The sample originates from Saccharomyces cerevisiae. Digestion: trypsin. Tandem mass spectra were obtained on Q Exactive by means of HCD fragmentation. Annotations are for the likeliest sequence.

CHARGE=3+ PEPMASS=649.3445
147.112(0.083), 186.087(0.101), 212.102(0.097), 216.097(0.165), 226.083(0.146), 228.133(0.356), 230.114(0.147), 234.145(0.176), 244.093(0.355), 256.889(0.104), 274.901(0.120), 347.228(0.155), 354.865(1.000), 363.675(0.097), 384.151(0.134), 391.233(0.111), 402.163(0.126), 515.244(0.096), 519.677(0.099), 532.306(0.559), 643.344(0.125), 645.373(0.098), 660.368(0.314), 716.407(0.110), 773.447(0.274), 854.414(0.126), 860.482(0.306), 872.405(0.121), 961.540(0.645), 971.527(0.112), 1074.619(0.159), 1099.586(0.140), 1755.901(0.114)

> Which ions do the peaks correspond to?
- y1 +K, 147.112
- y2 +S, 234.145
- y3 +I, 347.228
- y5 +GQ, 532.306
- y6 +Q, 660.368
- y7 +L, 773.447
- y8 +S, 860.482
- y9 +T, 961.540
- y10 +I, 1074.619
- y13++ +QTQ, 716.407
- b2 +NE, 244.093
- b4 +SA, 402.163
- b5 +L, 515.244
- b8 +QTQ, 872.405
- b2-H2O, 226.083
- b4-H2O, 384.151
- b8-H2O, 854.414
- a2, 216.097
- prec-H2O+++, 643.344
- QG internal, 186.087
- QT-H2O internal, 212.102
- QT internal, 230.114

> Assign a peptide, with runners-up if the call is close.
NESALQTQITSLQGQISK, probability 0.99

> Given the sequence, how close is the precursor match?
The error is 0.0 ppm, given a calculated m/z of 649.3445.

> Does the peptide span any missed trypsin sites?
No, none.